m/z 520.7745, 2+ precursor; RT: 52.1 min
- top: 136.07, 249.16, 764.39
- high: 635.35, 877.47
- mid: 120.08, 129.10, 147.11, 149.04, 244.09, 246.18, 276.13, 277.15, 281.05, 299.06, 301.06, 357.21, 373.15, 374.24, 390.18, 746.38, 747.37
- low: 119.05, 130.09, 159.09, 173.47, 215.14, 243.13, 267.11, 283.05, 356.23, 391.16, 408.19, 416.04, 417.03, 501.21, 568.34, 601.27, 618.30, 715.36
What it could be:
1) YLENFQVK: near certain, 99%
Chemical formula: C49H73N11O14
Precursor error: +0.6 ppm
Cleavages seen: 6 of 7
Observed mass: 1039.534 Da
Residues whose order the peaks leave open: N4-F5
Assigned peaks:
136.07  imm(Y)
249.16  a2+
764.39  y6+
877.47  y7+
635.35  y5+
277.15  b2+
746.38  y6-H2O+
120.08  imm(F)
147.11  y1+
246.18  y2+
390.18  int. NFQ
129.10  y1-H2O+
276.13  int. FQ
374.24  y3+
244.09  int. EN
357.21  y3-NH3+
130.09  y1-NH3+
215.14  int. LE-CO
356.23  y3-H2O+
243.13  int. LE

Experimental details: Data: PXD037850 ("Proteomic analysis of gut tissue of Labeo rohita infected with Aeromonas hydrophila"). Organism: Labeo rohita. Recorded for this sample: material: intestine tissue; treatment: vehicle (PBS injection); time: 48 hours post infection. The proteins underwent trypsin digestion. Setup: Orbitrap Fusion, HCD.